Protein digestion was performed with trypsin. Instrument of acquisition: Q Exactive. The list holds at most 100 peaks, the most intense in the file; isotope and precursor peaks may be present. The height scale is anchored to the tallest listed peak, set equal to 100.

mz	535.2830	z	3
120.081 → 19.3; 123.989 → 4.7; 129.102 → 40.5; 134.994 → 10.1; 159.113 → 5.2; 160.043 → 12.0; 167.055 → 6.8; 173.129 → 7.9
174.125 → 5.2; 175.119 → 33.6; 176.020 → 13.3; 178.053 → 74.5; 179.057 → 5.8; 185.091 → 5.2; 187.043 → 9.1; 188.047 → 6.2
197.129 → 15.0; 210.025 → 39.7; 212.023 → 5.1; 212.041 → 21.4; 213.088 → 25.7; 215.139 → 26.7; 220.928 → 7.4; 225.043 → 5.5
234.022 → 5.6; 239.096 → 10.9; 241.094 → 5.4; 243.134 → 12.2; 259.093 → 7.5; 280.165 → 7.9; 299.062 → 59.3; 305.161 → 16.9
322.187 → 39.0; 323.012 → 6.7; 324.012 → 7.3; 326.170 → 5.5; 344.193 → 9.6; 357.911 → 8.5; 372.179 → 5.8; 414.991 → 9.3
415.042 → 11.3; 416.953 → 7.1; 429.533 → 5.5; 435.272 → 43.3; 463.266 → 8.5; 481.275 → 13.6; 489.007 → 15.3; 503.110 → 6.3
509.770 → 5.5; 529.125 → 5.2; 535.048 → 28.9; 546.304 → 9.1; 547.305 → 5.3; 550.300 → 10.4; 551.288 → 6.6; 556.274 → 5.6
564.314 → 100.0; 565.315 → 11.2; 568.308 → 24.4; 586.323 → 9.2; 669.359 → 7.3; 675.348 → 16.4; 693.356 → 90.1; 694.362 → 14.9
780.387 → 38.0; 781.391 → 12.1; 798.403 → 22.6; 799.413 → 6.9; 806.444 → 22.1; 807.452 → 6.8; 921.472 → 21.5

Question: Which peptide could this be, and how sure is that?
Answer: ELKQSPDLEEIFR (prob. 99%)

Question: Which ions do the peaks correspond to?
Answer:
564.314: y4
693.356: y5
435.272: y3
322.187: y2
780.387: b7-H2O
175.119: y1
215.139: a2
213.088: int. PD
568.308: b5-H2O
798.403: b7
806.444: y6
921.472: y7
120.081: imm F
305.161: y2-NH3
675.348: y5-H2O
694.362: y5 iso1
481.275: b4-H2O
243.134: b2
781.391: b7-H2O iso1
565.315: y4 iso1
344.193: int. KQS
586.323: b5
546.304: y4-H2O
259.093: int. EE
799.413: b7 iso1
807.452: y6 iso1
372.179: int. LEE
509.770: y8++
326.170: int. PDL
547.305: y4-H2O iso1
185.091: int. SP

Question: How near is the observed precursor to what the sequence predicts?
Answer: Theoretical m/z 535.2824; mass error +1.1 ppm.